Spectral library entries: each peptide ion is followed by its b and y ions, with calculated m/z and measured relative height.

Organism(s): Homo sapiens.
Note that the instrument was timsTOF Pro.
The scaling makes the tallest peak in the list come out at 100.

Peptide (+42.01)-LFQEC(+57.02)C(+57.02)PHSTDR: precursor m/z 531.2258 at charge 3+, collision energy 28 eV
(712.34,100.0) "y6"
(478.23,61.8) "y4"
(645.25,34.6) "y10^2"
(391.19,32.0) "y3"
(436.69,30.9) "y7^2"
(872.37,24.1) "y7"
(1161.44,23.5) "y9"
(557.73,22.7) "b8^2"
(356.67,22.4) "y6^2"
(560.27,21.3) "b4"
(581.22,21.0) "y9^2"
(615.28,19.5) "y5"
(718.79,17.0) "y11^2"
(290.15,16.4) "y2"
(516.70,15.3) "y8^2"
(303.17,14.5) "b2"
(308.15,13.9) "y5^2"
(1032.40,12.2) "y8"
(651.77,10.8) "b10^2"
(720.30,8.8) "b5"
(431.23,5.9) "b3"

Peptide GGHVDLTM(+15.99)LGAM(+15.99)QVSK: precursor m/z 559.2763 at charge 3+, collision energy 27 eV
(414.19,100.0) "b8^2"
(736.37,69.7) "y7"
(290.15,59.1) "b6^2"
(579.29,59.1) "b6"
(499.24,53.0) "b10^2"
(679.34,50.8) "y6"
(765.36,50.0) "b15^2"
(466.20,48.5) "b5"
(1325.64,48.5) "y12"
(351.18,47.7) "b4"
(252.11,47.0) "b3"
(827.37,43.9) "b8"
(425.23,41.7) "y8^2"
(461.27,39.4) "y4"
(470.73,39.4) "b9^2"
(680.34,37.1) "b7"
(333.21,34.1) "y3"
(608.31,33.3) "y5"
(234.14,26.5) "y2"
(940.46,21.2) "b9"
(849.45,20.5) "y8"
(663.33,19.7) "y12^2"
(1068.51,18.9) "b11"
(498.75,8.3) "y9^2"
(997.48,8.3) "b10"

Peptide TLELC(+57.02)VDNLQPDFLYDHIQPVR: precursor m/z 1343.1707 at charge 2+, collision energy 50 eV
(371.24,100.0) "y3"
(1027.53,88.6) "y8"
(499.30,84.3) "y4"
(617.30,71.4) "b5"
(716.36,71.4) "b6"
(864.47,70.0) "y7"
(945.43,70.0) "b8"
(612.38,42.8) "y5"
(1499.76,42.8) "y12"
(1058.52,37.1) "b9"
(749.44,34.3) "y6"

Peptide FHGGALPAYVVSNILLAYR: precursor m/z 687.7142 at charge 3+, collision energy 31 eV
(635.39,100.0) "y5"
(574.35,69.4) "y10^2"
(914.45,64.8) "b9"
(949.55,59.3) "y8"
(507.26,57.4) "b10^2"
(522.30,56.5) "y4"
(338.18,52.8) "y2"
(583.30,52.8) "b6"
(751.39,50.9) "b8"
(556.80,50.0) "b11^2"
(1013.52,44.4) "b10"
(957.53,40.7) "y18^2"
(1048.61,40.7) "y9"
(657.34,25.0) "b13^2"
(748.47,22.2) "y6"
(457.73,19.4) "b9^2"
(409.22,10.2) "y3"
(862.51,10.2) "y7"
(470.21,9.3) "b5"

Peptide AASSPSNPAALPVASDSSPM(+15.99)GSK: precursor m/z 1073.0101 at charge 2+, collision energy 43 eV
(911.38,100.0) "y9"
(1178.54,78.4) "y12"
(414.20,74.3) "b5"
(615.27,72.9) "b7"
(709.32,72.9) "y7"
(1530.75,70.3) "y16"
(317.15,67.6) "b4"
(535.25,64.8) "y5"
(854.40,63.5) "b10"
(967.48,62.2) "b11"
(1064.54,60.8) "b12"
(501.23,59.5) "b6"
(783.36,59.5) "b9"
(622.29,55.4) "y6"
(234.14,47.3) "y2"
(1291.62,37.8) "y13"
(982.41,35.1) "y10"

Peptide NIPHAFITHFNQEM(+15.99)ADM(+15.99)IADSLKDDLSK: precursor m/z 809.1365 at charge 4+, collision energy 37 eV
(941.93,100.0) "b16^2"
(884.42,74.9) "b15^2"
(347.23,70.5) "y3"
(793.44,59.1) "b7"
(453.25,55.3) "y8^2"
(971.44,51.6) "y17^2"
(769.37,44.7) "y14^2"
(546.28,42.1) "y10^2"
(510.76,41.5) "y9^2"
(733.86,41.5) "y13^2"
(775.38,41.5) "b13^2"
(1020.52,38.4) "y9"
(676.34,37.7) "y12^2"
(1170.53,35.8) "y20^2"
(577.28,34.0) "y5"
(516.27,32.7) "b9^2"
(705.38,32.7) "y6"
(533.28,31.4) "b5"
(905.49,31.4) "y8"
(894.48,28.9) "b8"
(842.89,28.3) "y15^2"
(1102.00,28.3) "y19^2"
(228.13,26.4) "b2"
(325.19,26.4) "b3"
(848.90,25.8) "b14^2"
(680.35,24.5) "b6"
(462.26,22.6) "y4"
(907.41,22.6) "y16^2"
(710.86,22.0) "b12^2"
(1028.46,19.5) "y18^2"
(1204.64,19.5) "y11"
(1351.68,18.2) "y12"
(818.46,15.7) "y7"
(1386.65,14.5) "y24^2"
(1165.02,13.2) "b20^2"
(1091.56,12.6) "y10"
(462.25,8.8) "b4"
(234.14,6.3) "y2"

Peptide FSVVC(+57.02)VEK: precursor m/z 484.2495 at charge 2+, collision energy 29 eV
(535.25,100.0) "y4"
(634.32,97.1) "y5"
(733.39,77.1) "y6"
(375.22,65.4) "y3"
(820.42,57.6) "y7"
(276.16,37.5) "y2"
(235.11,24.4) "b2"

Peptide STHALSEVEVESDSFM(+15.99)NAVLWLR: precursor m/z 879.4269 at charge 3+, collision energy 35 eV
(474.28,100.0) "y3"
(686.43,77.8) "y5"
(587.37,73.9) "y4"
(583.31,44.8) "y9^2"
(509.78,42.2) "y8^2"
(792.38,40.4) "y13^2"
(477.73,39.1) "b9^2"
(413.21,38.7) "b8^2"
(955.97,38.3) "y16^2"
(397.18,36.5) "b4"
(692.82,36.5) "b13^2"
(288.20,34.4) "y2"
(954.45,34.4) "b9"
(527.26,31.3) "b10^2"
(597.30,30.0) "b6"
(626.83,28.7) "y10^2"
(1018.55,28.7) "y8"
(726.34,27.8) "b7"
(1053.52,27.4) "b10"
(871.51,26.5) "y7"
(1082.00,26.5) "b20^2"
(510.27,26.1) "b5"
(809.87,25.7) "b15^2"
(940.40,24.8) "b17^2"
(1182.56,24.8) "b11"
(635.30,24.4) "b12^2"
(883.38,23.9) "b16^2"
(1025.46,22.2) "b19^2"
(736.33,20.9) "b14^2"
(591.79,19.6) "b11^2"
(1231.58,19.1) "b22^2"
(326.15,18.3) "b3"
(1165.62,17.8) "y9"
(757.47,16.5) "y6"
(727.86,14.8) "y12^2"
(1252.65,13.0) "y10"
(1384.62,12.2) "b13"
(975.92,10.0) "b18^2"
(906.44,9.1) "y15^2"
(1269.60,9.1) "b12"
(1454.71,8.7) "y12"
(825.41,5.7) "b8"
(1175.04,5.7) "b21^2"
(1583.75,5.2) "y13"
(1367.68,4.8) "y11"

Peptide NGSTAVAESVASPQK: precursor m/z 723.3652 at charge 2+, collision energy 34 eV
(530.29,100.0) "y5"
(530.26,93.8) "b6"
(259.10,81.2) "b3"
(431.19,76.3) "b5"
(459.26,73.7) "y4"
(1015.54,62.5) "y10"
(916.47,57.5) "y9"
(360.15,56.2) "b4"
(716.39,55.0) "y7"
(629.36,52.5) "y6"
(845.44,47.5) "y8"
(1187.63,45.0) "y12"
(372.22,33.7) "y3"
(1086.58,30.0) "y11"
(601.29,16.2) "b7"
(987.47,16.2) "b11"